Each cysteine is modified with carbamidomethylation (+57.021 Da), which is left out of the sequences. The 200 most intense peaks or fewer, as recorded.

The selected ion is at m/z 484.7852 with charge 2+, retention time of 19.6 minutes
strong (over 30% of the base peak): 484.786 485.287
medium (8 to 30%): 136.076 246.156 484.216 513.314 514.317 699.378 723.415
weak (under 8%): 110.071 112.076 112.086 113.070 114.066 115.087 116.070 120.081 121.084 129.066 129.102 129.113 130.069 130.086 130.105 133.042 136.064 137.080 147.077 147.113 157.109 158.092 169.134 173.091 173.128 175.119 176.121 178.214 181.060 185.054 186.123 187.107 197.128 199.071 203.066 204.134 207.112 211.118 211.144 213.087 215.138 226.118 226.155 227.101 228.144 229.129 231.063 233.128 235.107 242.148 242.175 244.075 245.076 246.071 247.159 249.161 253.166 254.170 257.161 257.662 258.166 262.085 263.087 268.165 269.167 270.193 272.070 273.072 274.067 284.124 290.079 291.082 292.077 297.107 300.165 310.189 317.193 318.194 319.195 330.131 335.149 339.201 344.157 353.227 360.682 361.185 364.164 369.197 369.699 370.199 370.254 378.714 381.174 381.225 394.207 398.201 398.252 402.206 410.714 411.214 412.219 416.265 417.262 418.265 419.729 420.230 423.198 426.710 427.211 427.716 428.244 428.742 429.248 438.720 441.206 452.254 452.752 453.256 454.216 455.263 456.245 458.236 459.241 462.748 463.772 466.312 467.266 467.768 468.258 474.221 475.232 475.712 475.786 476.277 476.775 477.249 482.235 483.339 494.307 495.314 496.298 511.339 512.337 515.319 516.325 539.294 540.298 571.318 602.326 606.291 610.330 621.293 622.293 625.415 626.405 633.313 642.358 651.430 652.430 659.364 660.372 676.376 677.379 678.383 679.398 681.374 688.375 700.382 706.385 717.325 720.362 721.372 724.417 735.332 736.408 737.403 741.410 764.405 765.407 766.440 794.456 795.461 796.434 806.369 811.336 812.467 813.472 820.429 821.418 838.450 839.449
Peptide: LRGALPDAR
P(correct): 0.99
Modified residues: none
Calculated monoisotopic mass: 967.5563 Da
Cleavages seen: 8 of 8
Neutral mass: 967.556 Da
Explained peaks: {"175.119": "y1", "246.156": "y2", "361.185": "y3", "458.236": "y4", "571.318": "y5", "642.358": "y6", "699.378": "y7", "428.244": "y8(2+)", "270.193": "b2", "398.252": "b4", "511.339": "b5", "723.415": "b7", "794.456": "b8", "157.109": "y1-H2O", "158.092": "y1-NH3", "228.144": "y2-H2O", "229.129": "y2-NH3", "344.157": "y3-NH3", "441.206": "y4-NH3", "681.374": "y7-H2O", "838.450": "y8-NH3", "419.729": "y8-NH3(2+)", "253.166": "b2-NH3", "310.189": "b3-NH3", "381.225": "b4-NH3", "494.307": "b5-NH3", "706.385": "b7-NH3", "370.254": "a4", "483.339": "a5", "475.786": "p-H2O(2+)", "476.277": "p-NH3(2+)", "484.786": "p(2+)", "129.066": "internal GA", "211.144": "internal LP", "213.087": "internal PD", "242.148": "internal GAL", "284.124": "internal PDA", "339.201": "internal GALP", "112.086": "Imm-R-NH3", "129.113": "Imm-R", "130.069": "internal GA+i", "176.121": "y1+i", "247.159": "y2+i", "254.170": "b2-NH3+i", "420.230": "y8-NH3(2+)+i", "428.742": "y8(2+)+i", "459.241": "y4+i", "476.775": "p-NH3(2+)+i", "485.287": "p(2+)+i", "495.314": "b5-NH3+i", "512.337": "b5+i", "700.382": "y7+i", "724.417": "b7+i", "795.461": "b8+i", "839.449": "y8-NH3+i"}

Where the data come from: Sample details: run type: standard. How were the ions fragmented? By HCD. The peptides are synthetic standards.